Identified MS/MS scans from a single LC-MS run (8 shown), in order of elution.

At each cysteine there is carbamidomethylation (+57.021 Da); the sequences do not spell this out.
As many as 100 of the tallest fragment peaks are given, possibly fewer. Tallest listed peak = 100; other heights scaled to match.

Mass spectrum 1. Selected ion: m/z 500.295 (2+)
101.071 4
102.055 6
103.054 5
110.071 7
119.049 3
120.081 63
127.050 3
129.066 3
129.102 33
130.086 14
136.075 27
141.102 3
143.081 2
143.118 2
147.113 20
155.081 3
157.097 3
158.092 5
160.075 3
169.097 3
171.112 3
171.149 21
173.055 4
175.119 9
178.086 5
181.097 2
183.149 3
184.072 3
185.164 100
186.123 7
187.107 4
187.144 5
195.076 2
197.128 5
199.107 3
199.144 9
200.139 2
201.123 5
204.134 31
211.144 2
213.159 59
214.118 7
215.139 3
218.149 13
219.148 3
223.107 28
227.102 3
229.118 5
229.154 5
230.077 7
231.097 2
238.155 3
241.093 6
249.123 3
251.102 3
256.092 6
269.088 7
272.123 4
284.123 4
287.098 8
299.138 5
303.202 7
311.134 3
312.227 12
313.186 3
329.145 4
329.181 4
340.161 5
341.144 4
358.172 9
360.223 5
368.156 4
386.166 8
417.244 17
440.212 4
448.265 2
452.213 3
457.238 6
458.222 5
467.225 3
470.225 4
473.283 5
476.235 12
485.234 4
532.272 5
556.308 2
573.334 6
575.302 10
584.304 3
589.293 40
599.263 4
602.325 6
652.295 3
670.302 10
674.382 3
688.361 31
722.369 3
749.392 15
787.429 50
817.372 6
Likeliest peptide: LVVVGDGGVGK
Confidence in the match: very high, 99%
Fragment ions: 185.164 -> a2; 213.159 -> b2; 787.429 -> y9; 589.293 -> y7; 129.102 -> y1-H2O; 688.361 -> y8; 204.134 -> y2; 171.149 -> int. VV-CO; 147.113 -> y1; 417.244 -> y5; 130.086 -> y1-NH3; 312.227 -> b3; 199.144 -> int. VV; 287.098 -> int. GDGG; 186.123 -> y2-H2O; 303.202 -> y3; 230.077 -> int. GDG; 214.118 -> int. GGV; 532.272 -> y6; 360.223 -> y4; 187.107 -> y2-NH3; 272.123 -> int. VGD; 329.145 -> int. VGDG; 173.055 -> int. GD; 157.097 -> int. VG

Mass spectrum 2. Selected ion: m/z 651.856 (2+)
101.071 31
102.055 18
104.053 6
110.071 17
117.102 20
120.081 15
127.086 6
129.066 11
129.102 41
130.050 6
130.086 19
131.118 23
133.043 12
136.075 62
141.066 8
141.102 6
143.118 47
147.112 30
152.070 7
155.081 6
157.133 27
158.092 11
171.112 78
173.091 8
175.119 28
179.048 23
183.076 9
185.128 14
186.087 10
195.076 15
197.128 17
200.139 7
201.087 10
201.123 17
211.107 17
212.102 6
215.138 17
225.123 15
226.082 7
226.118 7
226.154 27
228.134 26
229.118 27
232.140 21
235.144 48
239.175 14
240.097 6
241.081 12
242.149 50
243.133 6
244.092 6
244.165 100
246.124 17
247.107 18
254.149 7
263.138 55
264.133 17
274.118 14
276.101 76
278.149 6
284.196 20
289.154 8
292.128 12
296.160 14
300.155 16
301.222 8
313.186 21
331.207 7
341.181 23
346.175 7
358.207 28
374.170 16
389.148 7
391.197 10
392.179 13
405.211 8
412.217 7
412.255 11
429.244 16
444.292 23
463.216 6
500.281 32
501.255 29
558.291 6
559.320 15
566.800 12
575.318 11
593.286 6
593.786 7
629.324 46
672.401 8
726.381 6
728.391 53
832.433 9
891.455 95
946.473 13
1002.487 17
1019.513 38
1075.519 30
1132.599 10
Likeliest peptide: VAIQYVEAANPK
Confidence in the match: very high, 99%
Fragment ions: 244.165 -> y2; 891.455 -> y8; 171.112 -> b2; 136.075 -> Imm-Y; 728.391 -> y7; 143.118 -> a2; 629.324 -> y6; 129.102 -> y1-H2O; 1019.513 -> y9; 500.281 -> y5; 101.071 -> Imm-Q; 147.112 -> y1; 501.255 -> y9-H2O²⁺; 358.207 -> y3; 226.154 -> y2-H2O; 341.181 -> y3-NH3; 313.186 -> int. AIQ; 284.196 -> b3; 130.086 -> y1-NH3; 102.055 -> Imm-E; 1002.487 -> y9-NH3; 429.244 -> y4; 300.155 -> int. VEA; 374.170 -> int. YVE-H2O; 392.179 -> int. YVE; 566.800 -> y10²⁺; 575.318 -> b5; 412.255 -> b4; 391.197 -> int. QYV; 1132.599 -> y10; 405.211 -> int. IQY; 412.217 -> y4-NH3; 463.216 -> int. YVEA; 558.291 -> b5-NH3
Likely co-fragmented peptide: VQENCIDLVGR, 2+, precursor 651.83. Ions: 175.119 -> y1; 228.134 -> b2; 232.140 -> y2; 331.207 -> y3; 444.292 -> y4; 559.320 -> y5; 672.401 -> y6; 832.433 -> y7; 946.473 -> y8; 1075.519 -> y9

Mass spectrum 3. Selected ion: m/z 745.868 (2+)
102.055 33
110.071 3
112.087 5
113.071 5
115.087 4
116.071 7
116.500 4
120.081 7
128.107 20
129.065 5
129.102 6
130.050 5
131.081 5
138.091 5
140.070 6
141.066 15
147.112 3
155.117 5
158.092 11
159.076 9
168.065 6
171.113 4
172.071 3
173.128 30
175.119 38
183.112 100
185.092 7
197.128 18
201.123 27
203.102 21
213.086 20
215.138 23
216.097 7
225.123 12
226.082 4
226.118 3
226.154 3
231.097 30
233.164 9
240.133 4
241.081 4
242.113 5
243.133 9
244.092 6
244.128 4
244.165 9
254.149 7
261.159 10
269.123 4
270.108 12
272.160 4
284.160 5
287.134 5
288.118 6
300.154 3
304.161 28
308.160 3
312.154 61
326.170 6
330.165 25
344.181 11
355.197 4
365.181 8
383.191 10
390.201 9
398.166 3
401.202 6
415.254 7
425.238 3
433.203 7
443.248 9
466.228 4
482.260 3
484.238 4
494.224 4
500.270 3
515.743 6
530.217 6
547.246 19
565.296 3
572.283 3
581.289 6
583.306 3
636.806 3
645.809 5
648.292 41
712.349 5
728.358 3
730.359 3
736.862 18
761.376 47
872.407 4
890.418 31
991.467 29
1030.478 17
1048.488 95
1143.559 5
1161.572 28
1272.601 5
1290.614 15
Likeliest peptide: VTELGTELTNEER
Confidence in the match: very high, 99%
Fragment ions: 183.112 -> b2-H2O; 1048.488 -> y9; 312.154 -> b3-H2O; 761.376 -> y6; 648.292 -> y5; 175.119 -> y1; 102.055 -> Imm-E; 890.418 -> y7; 173.128 -> a2; 231.097 -> int. TE; 991.467 -> y8; 1161.572 -> y10; 304.161 -> y2; 201.123 -> b2; 330.165 -> b3; 215.138 -> int. LT; 203.102 -> int. TE-CO; 213.086 -> int. TE-H2O; 547.246 -> y4; 197.128 -> int. LT-H2O; 736.862 -> prec-H2O²⁺; 1030.478 -> y9-H2O; 141.066 -> int. GT-H2O; 1290.614 -> y11; 225.123 -> int. EL-H2O; 270.108 -> int. GTE-H2O; 344.181 -> int. TEL; 158.092 -> y1-NH3; 243.133 -> int. EL; 443.248 -> b4; 159.076 -> int. GT; 216.097 -> int. TN; 254.149 -> int. LGT-H2O; 433.203 -> y3; 415.254 -> a4; 401.202 -> int. TELG; 288.118 -> int. GTE; 244.092 -> int. NE; 581.289 -> y10²⁺; 515.743 -> y9-H2O²⁺; 530.217 -> y4-NH3; 326.170 -> int. TEL-H2O; 112.087 -> Imm-R-NH3; 287.134 -> y2-NH3; 1272.601 -> y11-H2O; 131.081 -> int. GT-CO; 645.809 -> y11²⁺; 1143.559 -> y10-H2O; 712.349 -> b7-H2O; 171.113 -> int. LG; 872.407 -> y7-H2O; 226.082 -> int. NE-H2O; 272.160 -> int. LGT; 500.270 -> b5; 300.154 -> int. ELG; 425.238 -> b4-H2O; 572.283 -> y10-H2O²⁺; 730.359 -> b7; 636.806 -> y11-H2O²⁺; 583.306 -> b6-H2O; 482.260 -> b5-H2O

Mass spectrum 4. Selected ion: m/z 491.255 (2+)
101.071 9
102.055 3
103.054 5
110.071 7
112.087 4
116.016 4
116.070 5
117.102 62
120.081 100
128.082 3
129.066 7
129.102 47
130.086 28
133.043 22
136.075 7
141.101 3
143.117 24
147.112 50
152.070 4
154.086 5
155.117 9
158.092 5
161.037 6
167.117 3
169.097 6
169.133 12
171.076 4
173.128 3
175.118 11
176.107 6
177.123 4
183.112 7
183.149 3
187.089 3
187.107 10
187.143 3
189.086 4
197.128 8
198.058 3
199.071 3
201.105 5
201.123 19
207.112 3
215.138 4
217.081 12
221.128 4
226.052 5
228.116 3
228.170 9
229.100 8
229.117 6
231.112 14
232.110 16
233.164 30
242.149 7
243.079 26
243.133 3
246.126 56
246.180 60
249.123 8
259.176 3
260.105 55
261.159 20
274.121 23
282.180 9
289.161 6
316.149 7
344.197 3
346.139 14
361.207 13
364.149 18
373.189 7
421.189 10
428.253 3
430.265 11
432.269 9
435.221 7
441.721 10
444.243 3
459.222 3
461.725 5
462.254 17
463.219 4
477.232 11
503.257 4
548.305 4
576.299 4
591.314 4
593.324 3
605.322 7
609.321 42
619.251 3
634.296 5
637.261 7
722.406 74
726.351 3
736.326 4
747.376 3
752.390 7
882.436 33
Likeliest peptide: VCLFTDVK
Confidence in the match: very high, 99%
Fragment ions: 120.081 -> Imm-F; 722.406 -> y6; 246.180 -> y2; 246.126 -> int. CL-CO; 260.105 -> b2; 147.112 -> y1; 129.102 -> y1-H2O; 609.321 -> y5; 882.436 -> y7; 233.164 -> int. LF-CO; 130.086 -> y1-NH3; 274.121 -> int. CL; 133.043 -> Imm-C(cam); 261.159 -> int. LF; 364.149 -> int. FTD; 462.254 -> y4; 232.110 -> a2; 346.139 -> int. FTD-H2O; 231.112 -> int. FT-H2O; 361.207 -> y3; 217.081 -> int. TD; 477.232 -> int. LFTD; 421.189 -> int. CLF; 441.721 -> y7²⁺; 228.170 -> y2-H2O; 249.123 -> int. FT; 316.149 -> int. TDV; 373.189 -> b3; 736.326 -> b6; 463.219 -> int. FTDV; 591.314 -> y5-H2O; 189.086 -> int. TD-CO; 221.128 -> int. FT-CO; 199.071 -> int. TD-H2O; 444.243 -> y4-H2O

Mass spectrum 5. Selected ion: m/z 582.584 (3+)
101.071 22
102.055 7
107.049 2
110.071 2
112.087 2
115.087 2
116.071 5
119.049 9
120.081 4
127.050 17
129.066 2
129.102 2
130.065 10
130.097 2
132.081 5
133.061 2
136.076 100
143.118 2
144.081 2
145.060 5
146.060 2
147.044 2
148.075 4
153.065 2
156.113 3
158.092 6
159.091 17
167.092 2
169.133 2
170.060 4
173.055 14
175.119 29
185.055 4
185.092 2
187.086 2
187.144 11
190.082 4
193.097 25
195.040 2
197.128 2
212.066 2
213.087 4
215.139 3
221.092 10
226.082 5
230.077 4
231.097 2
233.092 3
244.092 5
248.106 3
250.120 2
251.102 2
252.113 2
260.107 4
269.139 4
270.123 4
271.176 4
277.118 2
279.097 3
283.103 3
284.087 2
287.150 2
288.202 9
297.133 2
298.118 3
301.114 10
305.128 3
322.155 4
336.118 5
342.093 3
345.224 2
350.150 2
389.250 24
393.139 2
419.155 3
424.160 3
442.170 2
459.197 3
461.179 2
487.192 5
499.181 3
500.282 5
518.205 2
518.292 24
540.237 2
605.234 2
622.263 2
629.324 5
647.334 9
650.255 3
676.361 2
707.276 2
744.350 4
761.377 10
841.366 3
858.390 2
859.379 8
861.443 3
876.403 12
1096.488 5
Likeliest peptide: GDQWYGYDNEETIR
Confidence in the match: very high, 99%
Fragment ions: 136.076 -> Imm-Y; 175.119 -> y1; 193.097 -> int. YG-CO; 389.250 -> y3; 518.292 -> y4; 101.071 -> Imm-Q; 159.091 -> Imm-W; 173.055 -> b2; 876.403 -> y7; 187.144 -> int. TI-CO; 301.114 -> b3; 221.092 -> int. YG; 761.377 -> y6; 647.334 -> y5; 288.202 -> y2; 859.379 -> y7-NH3; 102.055 -> Imm-E; 158.092 -> y1-NH3; 336.118 -> int. GYD; 487.192 -> b4; 500.282 -> y4-H2O; 1096.488 -> y9; 145.060 -> a2; 629.324 -> y5-H2O; 244.092 -> int. DQ; 322.155 -> int. WY-CO; 744.350 -> y6-NH3; 213.087 -> int. ET-H2O; 230.077 -> int. DN; 271.176 -> y2-NH3; 279.097 -> int. YD; 650.255 -> b5; 459.197 -> a4; 283.103 -> b3-H2O; 215.139 -> int. TI; 499.181 -> int. YGYD; 197.128 -> int. TI-H2O; 231.097 -> int. ET; 112.087 -> Imm-R-NH3; 707.276 -> b6; 284.087 -> b3-NH3; 393.139 -> int. YDN; 858.390 -> y7-H2O; 540.237 -> y9-NH3²⁺; 251.102 -> int. YD-CO; 622.263 -> a5; 350.150 -> int. WY

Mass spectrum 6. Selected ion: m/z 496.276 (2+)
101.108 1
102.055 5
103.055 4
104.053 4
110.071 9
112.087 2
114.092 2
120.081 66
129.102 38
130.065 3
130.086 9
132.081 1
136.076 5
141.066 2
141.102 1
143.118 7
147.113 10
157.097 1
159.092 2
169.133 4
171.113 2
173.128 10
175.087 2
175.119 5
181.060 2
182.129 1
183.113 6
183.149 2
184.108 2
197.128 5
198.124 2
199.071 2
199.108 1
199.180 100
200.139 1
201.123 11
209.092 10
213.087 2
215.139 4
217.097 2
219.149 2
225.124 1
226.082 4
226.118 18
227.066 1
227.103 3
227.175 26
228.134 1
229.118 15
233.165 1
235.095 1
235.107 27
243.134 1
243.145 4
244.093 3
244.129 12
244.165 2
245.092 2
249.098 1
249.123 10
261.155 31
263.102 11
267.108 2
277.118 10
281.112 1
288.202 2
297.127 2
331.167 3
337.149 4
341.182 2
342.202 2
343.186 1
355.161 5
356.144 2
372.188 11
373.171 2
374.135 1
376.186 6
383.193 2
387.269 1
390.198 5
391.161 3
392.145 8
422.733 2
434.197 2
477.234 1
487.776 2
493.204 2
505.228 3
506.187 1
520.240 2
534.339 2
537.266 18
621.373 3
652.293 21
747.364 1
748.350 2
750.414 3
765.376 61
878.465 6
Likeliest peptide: LIIDFENK
Confidence in the match: very high, 99%
Fragment ions: 199.180 -> a2; 120.081 -> Imm-F; 765.376 -> y6; 129.102 -> y1-H2O; 261.155 -> y2; 235.107 -> int. DF-CO; 227.175 -> b2; 652.293 -> y5; 537.266 -> y4; 229.118 -> int. ID; 244.129 -> y2-NH3; 372.188 -> y3-H2O; 263.102 -> int. DF; 201.123 -> int. ID-CO; 147.113 -> y1; 249.123 -> int. FE-CO; 277.118 -> int. FE; 130.086 -> y1-NH3; 392.145 -> int. DFE; 878.465 -> y7; 376.186 -> int. IDF; 102.055 -> Imm-E; 390.198 -> y3; 243.145 -> y2-H2O; 226.082 -> int. EN-H2O; 505.228 -> int. IDFE; 391.161 -> int. FEN; 244.093 -> int. EN; 520.240 -> y4-NH3; 342.202 -> int. IID; 748.350 -> y6-NH3; 373.171 -> y3-NH3; 383.193 -> y6²⁺; 374.135 -> int. DFE-H2O; 101.108 -> Imm-K; 747.364 -> y6-H2O; 506.187 -> int. DFEN

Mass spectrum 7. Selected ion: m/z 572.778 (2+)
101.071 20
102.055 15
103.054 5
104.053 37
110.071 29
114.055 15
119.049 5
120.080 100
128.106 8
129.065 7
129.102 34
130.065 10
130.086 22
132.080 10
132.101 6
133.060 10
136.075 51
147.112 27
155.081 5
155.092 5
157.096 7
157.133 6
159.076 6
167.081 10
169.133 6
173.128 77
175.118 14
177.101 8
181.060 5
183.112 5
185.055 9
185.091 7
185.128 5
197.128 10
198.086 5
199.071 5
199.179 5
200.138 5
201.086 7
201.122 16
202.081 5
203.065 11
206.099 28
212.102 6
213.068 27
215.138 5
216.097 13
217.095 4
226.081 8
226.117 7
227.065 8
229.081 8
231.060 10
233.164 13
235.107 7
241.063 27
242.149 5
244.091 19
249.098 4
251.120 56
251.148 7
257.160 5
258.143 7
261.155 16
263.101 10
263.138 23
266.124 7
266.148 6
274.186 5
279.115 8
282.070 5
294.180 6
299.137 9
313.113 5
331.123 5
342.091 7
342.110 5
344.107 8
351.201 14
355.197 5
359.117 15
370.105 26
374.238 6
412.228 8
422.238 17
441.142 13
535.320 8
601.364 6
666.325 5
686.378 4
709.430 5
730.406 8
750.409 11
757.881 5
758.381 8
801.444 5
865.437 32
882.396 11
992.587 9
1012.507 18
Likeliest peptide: (+42.01)-ADDAENLLNK
Confidence in the match: high, 90%
Fragment ions: 129.102 -> y1-H2O; 147.112 -> y1; 130.086 -> y1-NH3; 261.155 -> y2; 102.055 -> Imm-E; 114.055 -> b1; 229.081 -> b2; 730.406 -> y6; 344.107 -> b3; 201.086 -> a2; 374.238 -> y3; 601.364 -> y5; 801.444 -> y7

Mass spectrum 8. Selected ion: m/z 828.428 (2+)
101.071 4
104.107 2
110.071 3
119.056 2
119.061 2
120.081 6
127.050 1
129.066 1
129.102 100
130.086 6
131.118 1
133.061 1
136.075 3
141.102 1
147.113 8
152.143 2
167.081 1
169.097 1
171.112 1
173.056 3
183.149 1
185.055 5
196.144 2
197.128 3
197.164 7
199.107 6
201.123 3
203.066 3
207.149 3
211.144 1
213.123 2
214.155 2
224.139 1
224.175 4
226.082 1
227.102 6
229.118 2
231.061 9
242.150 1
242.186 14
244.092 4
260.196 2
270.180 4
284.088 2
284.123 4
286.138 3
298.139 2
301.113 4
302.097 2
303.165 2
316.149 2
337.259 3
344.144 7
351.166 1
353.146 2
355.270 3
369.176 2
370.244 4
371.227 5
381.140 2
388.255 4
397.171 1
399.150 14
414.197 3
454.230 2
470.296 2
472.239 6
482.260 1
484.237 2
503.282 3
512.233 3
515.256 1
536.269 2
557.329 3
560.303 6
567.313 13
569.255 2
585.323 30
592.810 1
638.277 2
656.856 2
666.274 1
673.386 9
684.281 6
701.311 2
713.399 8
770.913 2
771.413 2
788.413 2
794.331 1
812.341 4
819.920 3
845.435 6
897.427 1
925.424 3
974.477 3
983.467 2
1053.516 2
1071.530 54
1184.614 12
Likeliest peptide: DDLKLPEGDLGDQIK
Confidence in the match: very high, 99%
Fragment ions: 129.102 -> y1-H2O; 1071.530 -> y10; 585.323 -> b5; 242.186 -> y2-H2O; 399.150 -> int. PEGD; 567.313 -> b5-H2O; 1184.614 -> y11; 673.386 -> y6; 231.061 -> b2; 713.399 -> y13²⁺; 147.113 -> y1; 344.144 -> b3; 560.303 -> y5; 472.239 -> b4; 227.102 -> int. PE; 199.107 -> int. PE-CO; 845.435 -> y8; 130.086 -> y1-NH3; 371.227 -> y3-NH3; 284.123 -> int. PEG; 301.113 -> int. GDQ; 388.255 -> y3; 101.071 -> Imm-Q; 370.244 -> y3-H2O; 244.092 -> int. DQ; 203.066 -> a2; 557.329 -> a5; 355.270 -> int. LKL; 286.138 -> int. GDL; 974.477 -> y9; 512.233 -> int. PEGDL; 201.123 -> int. DL-CO; 173.056 -> int. GD; 414.197 -> int. LGDQ; 503.282 -> y4; 819.920 -> prec-NH3²⁺; 260.196 -> y2; 536.269 -> y10²⁺; 454.230 -> b4-H2O; 284.088 -> int. EGD-H2O; 302.097 -> int. EGD; 470.296 -> int. DLKL; 656.856 -> y12²⁺; 316.149 -> a3; 569.255 -> int. PEGDLG; 229.118 -> int. DL; 1053.516 -> y10-H2O; 214.155 -> int. QI-CO; 771.413 -> y14²⁺ iso1; 983.467 -> b9; 788.413 -> y7; 770.913 -> y14²⁺; 171.112 -> int. LG; 592.810 -> y11²⁺; 183.149 -> int. LP-CO; 211.144 -> int. LP; 242.150 -> int. QI

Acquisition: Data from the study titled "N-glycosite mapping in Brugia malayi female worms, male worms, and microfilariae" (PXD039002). Organism(s): Brugia malayi. The study maps N-linked glycosylation sites across the proteome of the filarial parasite Brugia malayi at three host stages: adult female worms, adult male worms and microfilariae. Tryptic peptides were deglycosylated with PNGase F in 18O water, either without enrichment (total) or after Fbs1-GYR enrichment of N-glycopeptides. Each stage sample was a pooled lysate analysed in technical triplicate. Proteolysis: trypsin. The peptide ions were fragmented by HCD; the mass spectrometer was Q Exactive.